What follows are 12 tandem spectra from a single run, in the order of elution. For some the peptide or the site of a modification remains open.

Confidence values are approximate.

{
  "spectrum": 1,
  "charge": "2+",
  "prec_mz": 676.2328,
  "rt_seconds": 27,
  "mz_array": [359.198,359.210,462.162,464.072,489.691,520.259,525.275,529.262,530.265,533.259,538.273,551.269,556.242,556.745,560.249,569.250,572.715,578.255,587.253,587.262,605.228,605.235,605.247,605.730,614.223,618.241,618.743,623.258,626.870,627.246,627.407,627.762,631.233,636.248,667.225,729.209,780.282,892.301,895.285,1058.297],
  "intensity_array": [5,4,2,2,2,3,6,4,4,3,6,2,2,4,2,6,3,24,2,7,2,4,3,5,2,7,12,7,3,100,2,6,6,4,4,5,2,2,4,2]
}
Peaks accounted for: 359.20 (y3+), 895.29 (b9-H3PO4+), 627.25 (parent-H3PO4++), 667.23 (parent-H2O++)
Possible peptides:
- MGQPGS(ph)GS(ph)MPSR - 55%
- anything else - 45%

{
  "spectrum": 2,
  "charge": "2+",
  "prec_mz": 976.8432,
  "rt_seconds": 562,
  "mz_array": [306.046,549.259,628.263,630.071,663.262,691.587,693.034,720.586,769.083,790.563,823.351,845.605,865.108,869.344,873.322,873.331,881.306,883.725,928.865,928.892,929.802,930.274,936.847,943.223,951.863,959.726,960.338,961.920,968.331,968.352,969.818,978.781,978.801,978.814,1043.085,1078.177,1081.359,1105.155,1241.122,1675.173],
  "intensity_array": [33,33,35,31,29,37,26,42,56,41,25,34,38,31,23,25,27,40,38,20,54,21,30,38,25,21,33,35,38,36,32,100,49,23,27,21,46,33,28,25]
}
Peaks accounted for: 663.26 (y5+), 1081.36 (y8+), 628.26 (b6+), 869.34 (y7-H3PO4+), 968.35 (b9-H2O+), 968.33 (parent-NH3++)
Possible peptides:
- GPSQEEEDNHS(ph)DEEDR - 90%
Theoretical neutral mass: 1951.6705 Da; Intensity explained: 16%; Protein match: Zinc finger CCCH domain-containing protein 18 (ZC3H18, Q86VM9); Taxon: Homo sapiens

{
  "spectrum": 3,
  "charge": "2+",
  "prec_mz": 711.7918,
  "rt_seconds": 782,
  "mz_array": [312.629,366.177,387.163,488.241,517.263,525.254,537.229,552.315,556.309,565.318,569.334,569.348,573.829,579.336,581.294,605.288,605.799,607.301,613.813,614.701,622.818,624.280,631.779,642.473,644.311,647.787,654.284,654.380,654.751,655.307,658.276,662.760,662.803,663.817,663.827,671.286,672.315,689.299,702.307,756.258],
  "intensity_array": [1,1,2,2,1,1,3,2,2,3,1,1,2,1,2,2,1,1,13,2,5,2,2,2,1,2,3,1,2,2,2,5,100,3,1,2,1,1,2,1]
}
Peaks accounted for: 654.28 (y10++), 605.29 (y10-H3PO4++), 662.80 (parent-H3PO4++)
Possible peptides:
- DREPHGYS(ph)PER - 55%
- DREPHGY(ph)SPER - 5%
- anything else - 40%
The doubt is over which residue is modified.

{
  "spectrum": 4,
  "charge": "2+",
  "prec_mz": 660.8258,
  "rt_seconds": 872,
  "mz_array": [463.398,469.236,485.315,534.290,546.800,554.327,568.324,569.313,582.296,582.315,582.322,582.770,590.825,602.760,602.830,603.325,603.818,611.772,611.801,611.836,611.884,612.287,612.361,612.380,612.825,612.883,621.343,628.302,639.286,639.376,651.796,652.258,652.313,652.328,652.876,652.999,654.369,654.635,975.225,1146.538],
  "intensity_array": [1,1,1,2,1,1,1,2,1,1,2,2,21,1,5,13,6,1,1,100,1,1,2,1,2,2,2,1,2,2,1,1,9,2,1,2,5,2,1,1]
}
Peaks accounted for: 654.37 (y5+), 1146.54 (b9+), 554.33 (y9-H3PO4++), 469.24 (b4-NH3+), 569.31 (b5-H3PO4+), 611.84 (parent-H3PO4++), 652.31 (parent-NH3++)
Possible peptides:
- DTLRT(ph)PPRER - 85%
- anything else - 15%
Theoretical neutral mass: 1319.6347 Da; Intensity explained: 58%; Protein match: Serine/arginine repetitive matrix protein 2 (SRRM2, Q9UQ35); Taxon: Homo sapiens

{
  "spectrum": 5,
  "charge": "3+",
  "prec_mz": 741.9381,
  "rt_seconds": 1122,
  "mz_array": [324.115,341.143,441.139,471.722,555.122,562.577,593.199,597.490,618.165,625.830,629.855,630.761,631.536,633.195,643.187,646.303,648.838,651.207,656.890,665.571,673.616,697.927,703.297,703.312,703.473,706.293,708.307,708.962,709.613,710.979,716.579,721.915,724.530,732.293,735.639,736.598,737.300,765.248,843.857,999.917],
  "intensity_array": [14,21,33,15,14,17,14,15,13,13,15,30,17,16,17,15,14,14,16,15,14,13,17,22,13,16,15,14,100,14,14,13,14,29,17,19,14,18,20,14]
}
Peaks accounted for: 471.72 (y8++), 630.76 (y10++), 341.14 (b3+), 646.30 (y11-H3PO4++), 324.12 (b3-NH3+)
Possible peptides:
- NPEPDS(ph)DEHT(ph)PVEDEEPK - 60%
- anything else - 40%

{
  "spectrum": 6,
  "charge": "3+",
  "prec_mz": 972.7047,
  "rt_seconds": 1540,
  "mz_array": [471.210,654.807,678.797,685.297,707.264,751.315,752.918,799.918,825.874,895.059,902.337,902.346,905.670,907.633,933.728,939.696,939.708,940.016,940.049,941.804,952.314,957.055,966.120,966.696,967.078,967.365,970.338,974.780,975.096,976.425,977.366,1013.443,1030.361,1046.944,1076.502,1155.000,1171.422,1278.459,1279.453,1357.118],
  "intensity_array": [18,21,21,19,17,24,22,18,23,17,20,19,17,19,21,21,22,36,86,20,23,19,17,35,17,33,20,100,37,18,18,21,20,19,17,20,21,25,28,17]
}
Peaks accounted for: no assignments
Possible peptides: none found

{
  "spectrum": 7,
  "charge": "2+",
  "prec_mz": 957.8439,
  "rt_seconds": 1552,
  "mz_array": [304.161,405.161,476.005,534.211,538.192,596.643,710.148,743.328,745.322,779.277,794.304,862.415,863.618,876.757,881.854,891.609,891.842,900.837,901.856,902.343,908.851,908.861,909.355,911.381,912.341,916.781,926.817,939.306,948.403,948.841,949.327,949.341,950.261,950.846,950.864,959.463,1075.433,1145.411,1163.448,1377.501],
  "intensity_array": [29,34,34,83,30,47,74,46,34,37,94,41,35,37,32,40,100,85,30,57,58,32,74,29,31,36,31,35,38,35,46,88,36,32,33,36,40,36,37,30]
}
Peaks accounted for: 304.16 (y2+), 534.21 (y4+), 794.30 (y6+), 1377.50 (y11+), 538.19 (b4+), 743.33 (b7-H3PO4+), 908.85 (parent-H3PO4++), 948.84 (parent-H2O++), 949.33 (parent-NH3++), 909.36 (parent-H3PO4++ iso1)
Possible peptides:
- QLS(ph)ESESS(ph)LEMDDER - 50%
- QLS(ph)ESES(ph)SLEMDDER - 20%
- QLSES(ph)ESS(ph)LEMDDER - 5%
- QLSESES(ph)S(ph)LEMDDER - 5%
- anything else - 20%
The doubt is over which residue is modified.

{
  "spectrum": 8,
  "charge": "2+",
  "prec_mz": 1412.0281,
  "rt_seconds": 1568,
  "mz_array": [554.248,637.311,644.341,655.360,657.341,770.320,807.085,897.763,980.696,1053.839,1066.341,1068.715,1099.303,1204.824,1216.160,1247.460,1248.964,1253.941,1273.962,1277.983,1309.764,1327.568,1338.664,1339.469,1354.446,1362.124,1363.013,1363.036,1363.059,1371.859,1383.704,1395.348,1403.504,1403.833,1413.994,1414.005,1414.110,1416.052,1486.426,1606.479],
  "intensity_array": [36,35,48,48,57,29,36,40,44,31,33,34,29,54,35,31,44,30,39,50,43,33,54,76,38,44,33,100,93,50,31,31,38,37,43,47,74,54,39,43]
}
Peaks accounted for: 554.25 (y4+), 770.32 (y6+), 1066.34 (y8+), 1606.48 (y12+), 1277.98 (y22-H3PO4++), 1363.04 (parent-H3PO4++), 1403.50 (parent-NH3++)
Possible peptides:
- GLMAGGRPEGQYS(ph)EDEDT(ph)DTDEYK - 25%
- GLMAGGRPEGQY(ph)S(ph)EDEDTDTDEYK - 25%
- GLMAGGRPEGQY(ph)SEDEDT(ph)DTDEYK - 5%
- anything else - 45%
The doubt is over which residue is modified.

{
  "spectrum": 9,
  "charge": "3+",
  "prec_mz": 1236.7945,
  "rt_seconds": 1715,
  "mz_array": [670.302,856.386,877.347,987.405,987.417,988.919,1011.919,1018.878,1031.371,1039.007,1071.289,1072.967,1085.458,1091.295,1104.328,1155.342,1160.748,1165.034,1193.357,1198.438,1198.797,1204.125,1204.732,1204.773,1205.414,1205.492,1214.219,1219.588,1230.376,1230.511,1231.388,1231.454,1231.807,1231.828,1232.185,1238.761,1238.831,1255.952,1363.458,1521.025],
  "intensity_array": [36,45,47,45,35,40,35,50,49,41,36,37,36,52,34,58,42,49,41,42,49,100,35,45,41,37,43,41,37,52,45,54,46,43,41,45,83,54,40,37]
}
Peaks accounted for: 670.30 (y6+), 856.39 (y7+), 1085.46 (y9+), 1363.46 (b11+), 877.35 (y15-H2O++), 1204.13 (parent-H3PO4+++)
Possible peptides:
- IANS(ph)NNMNKS(ph)ESDQEDNDDINDNDWSYGSEK - 20%
- IANS(ph)NNMNKSES(ph)DQEDNDDINDNDWSYGSEK - 20%
- IANSNNMNKS(ph)ES(ph)DQEDNDDINDNDWSYGSEK - 15%
- anything else - 45%
The doubt is over which residue is modified.

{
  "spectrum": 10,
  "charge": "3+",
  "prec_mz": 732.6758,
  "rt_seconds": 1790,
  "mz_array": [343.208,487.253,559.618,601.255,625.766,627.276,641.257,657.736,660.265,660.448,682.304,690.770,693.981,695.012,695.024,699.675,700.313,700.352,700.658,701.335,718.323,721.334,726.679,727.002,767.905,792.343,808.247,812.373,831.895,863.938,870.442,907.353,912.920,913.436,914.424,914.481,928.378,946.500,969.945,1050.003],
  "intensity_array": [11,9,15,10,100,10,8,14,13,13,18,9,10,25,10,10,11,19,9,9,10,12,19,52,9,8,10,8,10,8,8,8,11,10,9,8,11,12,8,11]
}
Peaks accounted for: 343.21 (y3+), 625.77 (y10++), 682.30 (y11++), 912.92 (y15++), 969.95 (y16++), 946.50 (b9+), 863.94 (y15-H3PO4++), 726.68 (parent-H2O+++), 727.00 (parent-NH3+++)
Possible peptides:
- VGTNYQAVIPEC(cam)KPES(ph)PAR - 90%
Theoretical neutral mass: 2195.0082 Da; Intensity explained: 41%; Protein match: REST corepressor 2 (RCOR2, Q8IZ40); Taxon: Homo sapiens

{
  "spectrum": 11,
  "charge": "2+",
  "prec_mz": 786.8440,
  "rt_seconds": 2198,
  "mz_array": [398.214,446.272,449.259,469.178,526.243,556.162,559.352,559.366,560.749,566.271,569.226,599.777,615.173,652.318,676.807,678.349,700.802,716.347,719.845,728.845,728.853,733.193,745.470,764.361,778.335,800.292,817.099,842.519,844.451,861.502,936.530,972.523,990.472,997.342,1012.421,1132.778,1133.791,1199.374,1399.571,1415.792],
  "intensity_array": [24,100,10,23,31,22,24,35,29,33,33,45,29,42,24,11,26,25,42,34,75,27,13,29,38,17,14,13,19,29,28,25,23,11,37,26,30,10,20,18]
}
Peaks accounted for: 446.27 (y4+), 559.35 (y5+), 599.78 (y10++), 700.80 (y12++), 526.24 (y9-H2O++), 778.34 (parent-NH3++)
Possible peptides:
- ATSDEEDS(ph)VLSIAR - 50%
- ATS(ph)DEEDSVLSIAR - 35%
- anything else - 15%
The doubt is over which residue is modified.
Protein match: Ankyrin repeat domain-containing protein 36A (ANKRD36, A6QL64); Taxon: Homo sapiens

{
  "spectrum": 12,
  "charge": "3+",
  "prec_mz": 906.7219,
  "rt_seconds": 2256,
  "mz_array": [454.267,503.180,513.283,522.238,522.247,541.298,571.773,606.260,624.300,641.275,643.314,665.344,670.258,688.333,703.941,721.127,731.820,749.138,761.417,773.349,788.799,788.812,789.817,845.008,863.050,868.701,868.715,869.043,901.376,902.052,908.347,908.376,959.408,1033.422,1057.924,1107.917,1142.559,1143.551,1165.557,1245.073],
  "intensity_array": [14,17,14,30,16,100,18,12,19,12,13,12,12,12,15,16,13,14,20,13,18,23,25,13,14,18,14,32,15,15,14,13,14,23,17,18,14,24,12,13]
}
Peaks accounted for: 624.30 (y5+), 606.26 (y10++), 788.81 (y13++), 1142.56 (b11+), 571.77 (b11++)
Possible peptides:
- LSGKPGVDDSWPTS(ph)DDEDLNFDTK - 40%
- LSGKPGVDDSWPT(ph)SDDEDLNFDTK - 15%
- anything else - 45%
The doubt is over which residue is modified.

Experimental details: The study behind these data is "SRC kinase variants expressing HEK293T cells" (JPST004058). Source species: Homo sapiens. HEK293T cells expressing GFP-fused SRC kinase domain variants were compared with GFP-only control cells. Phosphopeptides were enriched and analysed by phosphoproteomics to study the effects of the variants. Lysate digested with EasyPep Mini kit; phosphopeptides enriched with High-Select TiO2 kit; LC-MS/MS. The sample: strain: HEK293T; material: cell lysate; extract: TiO2 phosphopeptide enrichment; genotype: GFP only (control). Proteolysis was carried out with trypsin.